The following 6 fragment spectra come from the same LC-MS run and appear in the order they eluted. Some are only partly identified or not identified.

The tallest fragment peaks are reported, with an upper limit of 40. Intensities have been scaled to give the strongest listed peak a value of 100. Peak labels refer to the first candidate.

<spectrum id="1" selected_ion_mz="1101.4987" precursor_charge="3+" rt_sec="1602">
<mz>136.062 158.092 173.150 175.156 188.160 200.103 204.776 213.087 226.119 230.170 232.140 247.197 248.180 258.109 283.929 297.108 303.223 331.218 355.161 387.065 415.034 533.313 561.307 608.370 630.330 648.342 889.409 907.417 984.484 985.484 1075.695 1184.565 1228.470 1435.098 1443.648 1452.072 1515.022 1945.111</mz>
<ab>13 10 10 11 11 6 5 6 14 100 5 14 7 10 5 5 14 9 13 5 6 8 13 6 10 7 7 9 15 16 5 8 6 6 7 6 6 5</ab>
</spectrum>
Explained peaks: 230.170 intact tag, 985.484 y10 M+1, 984.484 y10, 303.223 a1, 355.161 int. EPQ, 561.307 b3, 158.092 y1-NH3, 630.330 y7, 907.417 b7, 331.218 b1, 533.313 a3, 1184.565 y12, 648.342 b4, 889.409 b7-H2O, 200.103 int. AAG, 232.140 y2
Proposed sequence: [+229.1629]-TTESGSDSES[+79.9663]K[+229.1629]PDQEAEPQEAAGAQGR at M+2 (long shot, 35%) / [+229.1629]-TTESGSDS[+79.9663]ESK[+229.1629]PDQEAEPQEAAGAQGR at M+2 (long shot, 35%) / [+229.1629]-TTESGSDS[+79.9663]ESK[+229.1629]PDQ[+0.9840]EAEPQEAAGAQGR at M+1 (long shot, 10%) / something else (long shot, 20%)

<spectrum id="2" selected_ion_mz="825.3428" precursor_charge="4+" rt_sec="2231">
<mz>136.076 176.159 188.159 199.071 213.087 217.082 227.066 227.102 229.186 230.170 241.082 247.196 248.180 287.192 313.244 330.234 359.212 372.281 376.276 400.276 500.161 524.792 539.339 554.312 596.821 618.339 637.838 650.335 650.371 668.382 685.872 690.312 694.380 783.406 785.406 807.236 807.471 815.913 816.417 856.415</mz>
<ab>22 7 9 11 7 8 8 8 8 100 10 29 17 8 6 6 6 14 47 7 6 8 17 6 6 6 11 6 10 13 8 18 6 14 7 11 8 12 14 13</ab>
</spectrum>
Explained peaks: 230.170 intact tag, 376.276 y1, 136.076 Y immonium, 539.339 y2, 372.281 a2, 783.406 y4, 668.382 y3, 650.371 y3-H2O, 287.192 b1, 400.276 b2, 650.335 b11^2+
Proposed sequence: [+229.1629]-GLM[+15.9949]AGGRPEGQY[+79.9663]S[+79.9663]EDEDTDTDEYK[+229.1629] at M+1 (long shot, 20%) / [+229.1629]-GLM[+15.9949]AGGRPEGQYS[+79.9663]EDEDT[+79.9663]DTDEYK[+229.1629] at M+1 (long shot, 15%) / [+229.1629]-GLM[+15.9949]AGGRPEGQY[+79.9663]SEDEDT[+79.9663]DTDEYK[+229.1629] at M+1 (long shot, 15%) / [+229.1629]-GLM[+15.9949]AGGRPEGQYS[+79.9663]EDEDTDT[+79.9663]DEYK[+229.1629] at M+1 (long shot, 10%) / something else (toss-up, 40%)

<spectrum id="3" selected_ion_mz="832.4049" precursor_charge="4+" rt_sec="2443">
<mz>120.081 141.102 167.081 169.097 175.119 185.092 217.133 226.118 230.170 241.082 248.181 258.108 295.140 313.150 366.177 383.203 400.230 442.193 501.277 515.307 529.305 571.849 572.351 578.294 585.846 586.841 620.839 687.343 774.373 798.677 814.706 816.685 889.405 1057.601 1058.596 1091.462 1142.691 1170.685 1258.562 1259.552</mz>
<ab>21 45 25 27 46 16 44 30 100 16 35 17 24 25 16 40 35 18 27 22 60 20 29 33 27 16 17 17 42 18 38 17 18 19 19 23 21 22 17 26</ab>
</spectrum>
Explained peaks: 230.170 intact tag, 529.305 b6-H3PO4^2+, 175.119 y1, 141.102 int. PA-CO, 774.373 y7, 383.203 y3-NH3, 400.230 y3, 578.294 b6^2+, 226.118 int. PQ, 169.097 int. PA, 501.277 y4, 585.846 b7-H3PO4^2+, 1259.552 y12, 167.081 int. PS-H2O, 313.150 int. PSQ, 295.140 int. PSQ-H2O, 1091.462 y10, 1170.685 b7-H3PO4, 120.081 F immonium, 1058.596 b6-H3PO4 M+1, 1057.601 b6-H3PO4, 889.405 y8, 442.193 int. PSQE, 258.108 int. QE, 687.343 y6, 185.092 int. PS
Proposed sequence: [+229.1629]-SK[+229.1629]S[+79.9663]EANLIPSQEPFPASDN[+0.9840]SGETPQR at M+1 (very likely, 90%)
Calculated monoisotopic mass: 3324.5917 Da

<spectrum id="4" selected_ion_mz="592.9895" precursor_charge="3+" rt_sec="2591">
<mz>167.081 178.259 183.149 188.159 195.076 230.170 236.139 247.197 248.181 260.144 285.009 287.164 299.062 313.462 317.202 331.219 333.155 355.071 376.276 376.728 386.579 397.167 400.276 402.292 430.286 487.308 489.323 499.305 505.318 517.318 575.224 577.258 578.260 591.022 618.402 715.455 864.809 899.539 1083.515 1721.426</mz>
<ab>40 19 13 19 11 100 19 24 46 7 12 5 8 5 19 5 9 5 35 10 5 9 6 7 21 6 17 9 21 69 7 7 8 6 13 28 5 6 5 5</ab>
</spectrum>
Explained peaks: 230.170 intact tag, 517.318 b3, 376.276 y1, 715.455 y4, 505.318 y2, 430.286 b2, 317.202 b1, 489.323 a3, 618.402 y3, 499.305 b3-H2O, 402.292 a2, 899.539 y6, 487.308 y2-H2O
Proposed sequence: [+229.1629]-SLSPS[+79.9663]PPSPLEK[+229.1629] (very likely, 95%)
Calculated monoisotopic mass: 1775.9476 Da

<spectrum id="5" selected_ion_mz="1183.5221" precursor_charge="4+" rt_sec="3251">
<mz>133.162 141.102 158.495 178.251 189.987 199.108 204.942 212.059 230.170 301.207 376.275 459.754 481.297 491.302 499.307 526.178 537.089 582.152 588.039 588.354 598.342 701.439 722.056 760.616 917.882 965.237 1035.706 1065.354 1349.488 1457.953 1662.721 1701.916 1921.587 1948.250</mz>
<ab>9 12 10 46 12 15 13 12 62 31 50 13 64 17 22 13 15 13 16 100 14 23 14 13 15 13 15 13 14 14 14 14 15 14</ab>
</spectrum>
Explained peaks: no assignments
Proposed sequence: no peptide assigned

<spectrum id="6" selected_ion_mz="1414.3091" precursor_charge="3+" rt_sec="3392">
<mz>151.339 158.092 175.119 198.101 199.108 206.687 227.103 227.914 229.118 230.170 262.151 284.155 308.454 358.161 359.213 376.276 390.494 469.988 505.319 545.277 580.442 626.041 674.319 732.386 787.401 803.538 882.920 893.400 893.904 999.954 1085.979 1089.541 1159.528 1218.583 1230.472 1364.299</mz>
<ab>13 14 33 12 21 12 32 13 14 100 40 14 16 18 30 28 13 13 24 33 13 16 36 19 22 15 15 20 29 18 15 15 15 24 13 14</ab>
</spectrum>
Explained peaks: 230.170 intact tag, 262.151 y2, 674.319 b4, 545.277 b3, 175.119 y1, 227.103 int. PE, 359.213 b1, 893.904 b14^2+ M+1, 1218.583 y10, 787.401 b5, 199.108 int. PE-CO, 893.400 b14^2+, 732.386 y6, 358.161 int. EVE, 999.954 b17^2+, 1089.541 y9, 1159.528 b9, 158.092 y1-NH3, 229.118 int. VE
Proposed sequence: [+229.1629]-EGEELGEGERPEEDAAALELSS[+79.9663]DEAVEVEEVIEESR at M+1 (toss-up, 45%) / [+229.1629]-EGEELGEGERPEEDAAALELS[+79.9663]SDEAVEVEEVIEESR at M+1 (toss-up, 45%)

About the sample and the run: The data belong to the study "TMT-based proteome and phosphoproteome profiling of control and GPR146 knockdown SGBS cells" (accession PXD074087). Sample origin: Homo sapiens. Urea lysis, TCEP/chloroacetamide, Lys-C/trypsin digestion, HLB desalting; TiO2 phosphopeptide enrichment; TMT6plex labelling, pooling, high-pH RP fractionation; nLC1000 with 50 cm EasySpray C18, 70 min gradient, Orbitrap Fusion Lumos DDA positive mode, HCD. Sample details: strain: SGBS; material: preadipocyte cells; extract: TiO2-enriched phosphopeptides; multiplexed conditions: control and GPR146 knockdown, 3 replicates each. The enzyme used for digestion was trypsin. Mass spectrometer Orbitrap Fusion Lumos, fragmentation HCD.